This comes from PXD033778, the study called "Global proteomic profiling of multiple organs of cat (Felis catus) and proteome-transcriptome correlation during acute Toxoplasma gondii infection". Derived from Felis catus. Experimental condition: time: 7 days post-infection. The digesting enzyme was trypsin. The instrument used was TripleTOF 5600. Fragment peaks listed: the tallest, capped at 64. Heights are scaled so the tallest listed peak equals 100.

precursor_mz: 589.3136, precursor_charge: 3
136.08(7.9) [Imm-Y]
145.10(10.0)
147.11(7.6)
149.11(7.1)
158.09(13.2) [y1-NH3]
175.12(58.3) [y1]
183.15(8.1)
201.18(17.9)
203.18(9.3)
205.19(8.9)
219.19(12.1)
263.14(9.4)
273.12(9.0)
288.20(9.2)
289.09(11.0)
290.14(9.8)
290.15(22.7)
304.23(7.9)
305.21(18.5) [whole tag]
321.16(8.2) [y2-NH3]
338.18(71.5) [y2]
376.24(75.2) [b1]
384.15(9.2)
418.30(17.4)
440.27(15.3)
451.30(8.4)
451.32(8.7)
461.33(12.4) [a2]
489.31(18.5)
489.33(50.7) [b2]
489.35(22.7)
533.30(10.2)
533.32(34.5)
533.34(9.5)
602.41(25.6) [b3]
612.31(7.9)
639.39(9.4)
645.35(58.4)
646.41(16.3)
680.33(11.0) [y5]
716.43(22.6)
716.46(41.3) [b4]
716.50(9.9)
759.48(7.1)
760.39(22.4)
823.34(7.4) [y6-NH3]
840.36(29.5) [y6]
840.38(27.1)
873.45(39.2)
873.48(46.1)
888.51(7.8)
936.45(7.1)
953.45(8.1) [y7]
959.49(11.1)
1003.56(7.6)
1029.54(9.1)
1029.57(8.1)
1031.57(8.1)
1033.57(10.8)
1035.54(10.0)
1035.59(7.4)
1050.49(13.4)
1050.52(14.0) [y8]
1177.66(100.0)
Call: (itraq8)-AILNPLC(cam)QVDYR
Confidence: very strong
Modifications: an iTRAQ 8-plex tag on the N-terminus and carbamidomethylation on C7; Chemical formula: C71[13C]7H128N21[15N]O22S; Monoisotopic mass: 1764.9499 Da; Intensity explained: 37%; Bonds covered: 9 of 11; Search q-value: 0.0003; Protein: Protein transport protein SEC23 (SEC23B, A0ABI7VWI9); Position in protein: 68-79; Protein's organism: Felis catus; Precursor neutral mass: 1764.919 Da